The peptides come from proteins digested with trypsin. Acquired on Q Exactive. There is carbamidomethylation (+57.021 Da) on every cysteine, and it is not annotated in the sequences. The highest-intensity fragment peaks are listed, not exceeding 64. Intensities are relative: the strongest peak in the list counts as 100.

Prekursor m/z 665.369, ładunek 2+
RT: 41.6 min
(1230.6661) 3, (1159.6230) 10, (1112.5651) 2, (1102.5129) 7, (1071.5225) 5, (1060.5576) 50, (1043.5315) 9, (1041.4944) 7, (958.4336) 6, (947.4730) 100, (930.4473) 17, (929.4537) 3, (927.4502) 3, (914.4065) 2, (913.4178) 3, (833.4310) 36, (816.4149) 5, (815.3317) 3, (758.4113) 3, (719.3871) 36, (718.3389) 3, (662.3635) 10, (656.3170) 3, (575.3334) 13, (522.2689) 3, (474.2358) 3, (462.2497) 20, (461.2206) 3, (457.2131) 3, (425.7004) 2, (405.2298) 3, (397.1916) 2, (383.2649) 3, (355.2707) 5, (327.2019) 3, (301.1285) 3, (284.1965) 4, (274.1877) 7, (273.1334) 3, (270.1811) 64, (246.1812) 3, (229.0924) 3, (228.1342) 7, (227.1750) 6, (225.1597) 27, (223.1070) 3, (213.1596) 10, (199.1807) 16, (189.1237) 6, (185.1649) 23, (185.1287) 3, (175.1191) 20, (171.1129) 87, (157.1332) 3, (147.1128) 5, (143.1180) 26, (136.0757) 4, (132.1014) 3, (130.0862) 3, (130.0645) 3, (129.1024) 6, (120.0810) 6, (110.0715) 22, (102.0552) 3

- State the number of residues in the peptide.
  13 amino acid residues.

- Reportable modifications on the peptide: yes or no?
  No.

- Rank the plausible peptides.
  VAVINNGSLGMVR [99%]

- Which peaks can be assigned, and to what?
  143.1180 a2; 171.1129 b2; 175.1191 y1; 185.1649 internal VI-CO; 213.1596 internal VI; 228.1342 internal IN; 229.0924 internal NN; 270.1811 b3; 274.1877 y2; 284.1965 internal AVI; 327.2019 internal VIN; 355.2707 a4; 383.2649 b4; 405.2298 y3; 462.2497 y4; 474.2358 y9++; 522.2689 y10-NH3++; 575.3334 y5; 662.3635 y6; 719.3871 y7; 833.4310 y8; 929.4537 y9-H2O; 930.4473 y9-NH3; 947.4730 y9; 1043.5315 y10-NH3; 1060.5576 y10; 1159.6230 y11; 1230.6661 y12

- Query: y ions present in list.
  y1, y2, y3, y4, y5, y6, y7, y8, y9, y10, y11 and y12.